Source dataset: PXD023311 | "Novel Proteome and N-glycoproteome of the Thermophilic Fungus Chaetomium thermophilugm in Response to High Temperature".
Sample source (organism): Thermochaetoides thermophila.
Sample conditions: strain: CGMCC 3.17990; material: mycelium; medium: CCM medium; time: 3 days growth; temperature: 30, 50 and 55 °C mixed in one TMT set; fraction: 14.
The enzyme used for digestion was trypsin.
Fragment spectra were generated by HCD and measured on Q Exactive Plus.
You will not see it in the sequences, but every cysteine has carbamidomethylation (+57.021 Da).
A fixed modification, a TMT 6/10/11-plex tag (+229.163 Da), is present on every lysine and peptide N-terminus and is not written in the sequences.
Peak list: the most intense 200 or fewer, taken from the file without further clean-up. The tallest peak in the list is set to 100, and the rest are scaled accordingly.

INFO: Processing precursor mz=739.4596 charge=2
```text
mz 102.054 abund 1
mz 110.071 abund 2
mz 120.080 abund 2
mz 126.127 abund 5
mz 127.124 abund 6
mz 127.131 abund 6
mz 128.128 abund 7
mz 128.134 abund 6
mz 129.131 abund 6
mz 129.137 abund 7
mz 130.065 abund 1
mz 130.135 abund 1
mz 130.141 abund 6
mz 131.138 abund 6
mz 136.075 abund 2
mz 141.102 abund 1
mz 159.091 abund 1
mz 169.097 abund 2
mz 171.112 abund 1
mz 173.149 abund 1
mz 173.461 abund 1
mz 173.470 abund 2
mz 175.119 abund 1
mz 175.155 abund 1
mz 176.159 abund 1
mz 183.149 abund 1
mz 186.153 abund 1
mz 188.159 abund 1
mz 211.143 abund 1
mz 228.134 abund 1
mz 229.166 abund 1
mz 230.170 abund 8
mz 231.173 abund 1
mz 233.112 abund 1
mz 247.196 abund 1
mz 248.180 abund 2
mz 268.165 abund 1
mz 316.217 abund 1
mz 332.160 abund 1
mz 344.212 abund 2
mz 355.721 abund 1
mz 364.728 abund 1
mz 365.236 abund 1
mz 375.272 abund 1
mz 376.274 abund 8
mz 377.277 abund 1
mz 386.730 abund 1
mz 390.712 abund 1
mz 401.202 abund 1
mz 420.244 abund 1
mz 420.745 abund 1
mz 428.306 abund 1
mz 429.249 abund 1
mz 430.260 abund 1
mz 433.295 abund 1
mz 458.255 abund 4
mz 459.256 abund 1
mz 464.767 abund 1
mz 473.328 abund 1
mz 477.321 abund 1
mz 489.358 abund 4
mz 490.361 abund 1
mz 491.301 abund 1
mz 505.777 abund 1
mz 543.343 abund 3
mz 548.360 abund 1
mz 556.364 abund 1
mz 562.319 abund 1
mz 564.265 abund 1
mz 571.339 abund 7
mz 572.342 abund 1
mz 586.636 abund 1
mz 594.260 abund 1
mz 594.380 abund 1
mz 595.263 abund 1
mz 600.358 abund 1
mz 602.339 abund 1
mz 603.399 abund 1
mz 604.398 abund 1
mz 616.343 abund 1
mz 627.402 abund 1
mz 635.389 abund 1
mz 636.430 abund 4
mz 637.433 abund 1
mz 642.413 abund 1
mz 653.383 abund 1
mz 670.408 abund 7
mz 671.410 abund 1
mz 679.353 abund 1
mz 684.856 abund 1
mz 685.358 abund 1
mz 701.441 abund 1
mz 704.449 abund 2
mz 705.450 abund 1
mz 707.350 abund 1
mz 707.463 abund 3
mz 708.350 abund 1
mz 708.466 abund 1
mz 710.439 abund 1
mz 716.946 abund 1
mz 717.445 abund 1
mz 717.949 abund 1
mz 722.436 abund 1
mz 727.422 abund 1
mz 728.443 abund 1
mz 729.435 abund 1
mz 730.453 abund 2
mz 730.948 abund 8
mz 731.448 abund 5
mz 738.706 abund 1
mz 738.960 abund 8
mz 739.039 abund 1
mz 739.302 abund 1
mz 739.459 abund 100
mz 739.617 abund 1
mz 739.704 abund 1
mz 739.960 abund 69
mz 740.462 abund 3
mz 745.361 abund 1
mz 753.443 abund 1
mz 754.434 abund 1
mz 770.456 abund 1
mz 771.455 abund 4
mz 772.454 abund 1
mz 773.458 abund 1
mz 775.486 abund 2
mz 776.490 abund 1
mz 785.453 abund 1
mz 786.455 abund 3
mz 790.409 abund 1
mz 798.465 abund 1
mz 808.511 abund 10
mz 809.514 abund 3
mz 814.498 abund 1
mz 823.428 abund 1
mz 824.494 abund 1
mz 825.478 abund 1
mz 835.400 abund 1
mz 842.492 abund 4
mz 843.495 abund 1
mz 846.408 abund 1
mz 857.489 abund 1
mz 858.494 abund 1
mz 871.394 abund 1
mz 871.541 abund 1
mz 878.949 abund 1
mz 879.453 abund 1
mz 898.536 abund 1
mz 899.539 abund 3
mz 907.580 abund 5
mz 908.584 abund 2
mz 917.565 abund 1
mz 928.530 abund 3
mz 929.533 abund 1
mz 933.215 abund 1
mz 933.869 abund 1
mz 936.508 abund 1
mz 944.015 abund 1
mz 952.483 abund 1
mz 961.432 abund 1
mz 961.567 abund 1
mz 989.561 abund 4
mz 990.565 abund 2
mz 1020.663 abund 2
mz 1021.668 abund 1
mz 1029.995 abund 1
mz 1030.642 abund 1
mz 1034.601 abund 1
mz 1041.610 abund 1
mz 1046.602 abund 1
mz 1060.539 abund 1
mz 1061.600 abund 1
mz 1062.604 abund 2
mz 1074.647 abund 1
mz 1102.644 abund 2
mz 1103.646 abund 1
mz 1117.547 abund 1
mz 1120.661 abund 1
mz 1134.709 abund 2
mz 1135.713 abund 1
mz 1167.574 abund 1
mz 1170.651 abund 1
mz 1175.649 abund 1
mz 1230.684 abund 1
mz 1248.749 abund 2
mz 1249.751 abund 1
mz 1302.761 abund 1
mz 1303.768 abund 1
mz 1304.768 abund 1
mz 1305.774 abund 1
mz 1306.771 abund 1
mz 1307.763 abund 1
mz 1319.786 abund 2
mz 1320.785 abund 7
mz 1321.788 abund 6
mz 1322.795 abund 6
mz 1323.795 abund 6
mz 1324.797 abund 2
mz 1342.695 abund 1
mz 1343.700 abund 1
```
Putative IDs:
* NNLVTAFLK - near certain
Chemical formula: C63[13C]8H118N14[15N]2O17 | Calculated mass: 1476.9070 Da | Mass error: -1.6 ppm | Backbone bonds with an ion: 8 of 8 | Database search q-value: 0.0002 | Source protein: Uncharacterized protein (CTHT_0048650, G0SB26) | Position in protein: 234-242 | Species: Chaetomium thermophilum | Order not shown by the fragments: none
Labelled peaks: 120.080 imm. F, 126.127 tag reporter, 127.124 tag reporter, 127.131 tag reporter, 128.128 tag reporter, 128.134 tag reporter, 129.131 tag reporter, 129.137 tag reporter, 130.135 tag reporter, 130.141 tag reporter, 131.138 tag reporter, 228.134 int(NL), 230.170 tag ion, 231.173 tag ion M+1, 316.217 a1+, 344.212 b1+, 376.274 y1+, 377.277 y1+ M+1, 430.260 a2+, 458.255 b2+, 459.256 b2+ M+1, 489.358 y2+, 490.361 y2+ M+1, 543.343 a3+, 571.339 b3+, 572.342 b3+ M+1, 636.430 y3+, 637.433 y3+ M+1, 642.413 a4+, 653.383 b4-NH3+, 670.408 b4+, 671.410 b4+ M+1, 707.463 y4+, 708.466 y4+ M+1, 730.453 p-H2O++, 730.948 p-NH3++, 731.448 p-NH3++ M+1, 739.459 p++, 739.960 p++ M+1, 740.462 p++ M+2, 753.443 b5-H2O+, 754.434 b5-NH3+, 771.455 b5+, 772.454 b5+ M+1, 773.458 b5+ M+2, 808.511 y5+, 809.514 y5+ M+1, 814.498 a6+, 842.492 b6+, 843.495 b6+ M+1, 907.580 y6+, 908.584 y6+ M+1, 961.567 a7+, 989.561 b7+, 990.565 b7+ M+1, 1020.663 y7+, 1021.668 y7+ M+1, 1074.647 a8+, 1102.644 b8+, 1103.646 b8+ M+1, 1134.709 y8+, 1135.713 y8+ M+1